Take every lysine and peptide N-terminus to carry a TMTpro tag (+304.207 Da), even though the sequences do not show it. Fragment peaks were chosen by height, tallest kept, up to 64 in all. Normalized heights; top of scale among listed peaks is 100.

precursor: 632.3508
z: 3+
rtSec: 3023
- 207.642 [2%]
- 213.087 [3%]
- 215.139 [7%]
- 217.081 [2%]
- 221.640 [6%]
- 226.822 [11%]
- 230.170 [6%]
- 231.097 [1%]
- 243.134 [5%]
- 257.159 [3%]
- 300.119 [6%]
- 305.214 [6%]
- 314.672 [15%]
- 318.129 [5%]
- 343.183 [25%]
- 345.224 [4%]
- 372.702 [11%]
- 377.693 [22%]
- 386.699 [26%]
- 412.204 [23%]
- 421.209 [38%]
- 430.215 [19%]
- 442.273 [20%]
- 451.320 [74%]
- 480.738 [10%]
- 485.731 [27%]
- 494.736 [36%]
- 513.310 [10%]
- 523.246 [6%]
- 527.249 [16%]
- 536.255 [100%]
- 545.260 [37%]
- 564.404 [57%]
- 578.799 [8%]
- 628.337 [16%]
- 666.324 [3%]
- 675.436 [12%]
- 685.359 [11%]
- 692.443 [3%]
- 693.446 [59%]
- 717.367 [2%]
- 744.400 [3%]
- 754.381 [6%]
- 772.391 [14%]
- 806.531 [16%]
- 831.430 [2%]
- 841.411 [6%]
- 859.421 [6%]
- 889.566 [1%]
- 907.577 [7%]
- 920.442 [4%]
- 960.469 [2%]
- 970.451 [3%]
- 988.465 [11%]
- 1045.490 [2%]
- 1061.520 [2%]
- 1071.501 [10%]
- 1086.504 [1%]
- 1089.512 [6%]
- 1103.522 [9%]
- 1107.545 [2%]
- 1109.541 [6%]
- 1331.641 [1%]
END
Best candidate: HADGSSETIELK
ID confidence: 99%
Modifications: only the fixed ones
Elemental formula: C69[13C]14H137N17[15N]4O28
Calculated monoisotopic mass: 1894.0293 Da
Error: +0.7 ppm
Bond coverage: 11 of 11
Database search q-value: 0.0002
From protein: Aconitate hydratase A (leuC, Q6MJJ3)
Protein's organism: Bdellovibrio bacteriovorus
Neutral mass: 1894.031 Da
Order not fixed by the main ion series: none
Fragment annotation:
m/z 213.09: ET-18 internal
m/z 215.14: TI internal
m/z 217.08: SE internal
m/z 221.64: b1^2+
m/z 231.10: ET internal
m/z 243.13: IE internal
m/z 257.16: b2^2+
m/z 300.12: SET-18 internal
m/z 305.21: intact tag
m/z 314.67: b3^2+
m/z 318.13: SET internal
m/z 343.18: b4^2+
m/z 377.69: b5-18^2+
m/z 386.70: b5^2+
m/z 421.21: b6-18^2+
m/z 430.22: b6^2+
m/z 442.27: b1
m/z 451.32: y1
m/z 485.73: b7-18^2+
m/z 494.74: b7^2+
m/z 513.31: b2
m/z 536.26: b8-18^2+
m/z 545.26: b8^2+
m/z 564.40: y2
m/z 628.34: b3
m/z 666.32: b10^2+
m/z 675.44: y3-18
m/z 685.36: b4
m/z 693.45: y3
m/z 744.40: a5
m/z 754.38: b5-18
m/z 772.39: b5
m/z 806.53: y4
m/z 831.43: a6
m/z 841.41: b6-18
m/z 859.42: b6
m/z 889.57: y5-18
m/z 907.58: y5
m/z 960.47: a7
m/z 970.45: b7-18
m/z 988.47: b7
m/z 1061.52: a8
m/z 1071.50: b8-18
m/z 1089.51: b8
m/z 1331.64: b10

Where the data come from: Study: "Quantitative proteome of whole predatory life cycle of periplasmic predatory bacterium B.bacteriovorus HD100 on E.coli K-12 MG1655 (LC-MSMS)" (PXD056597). The sample comes from Bdellovibrio bacteriovorus HD100. The digesting enzyme was trypsin. Spectrometer: Orbitrap Fusion Lumos.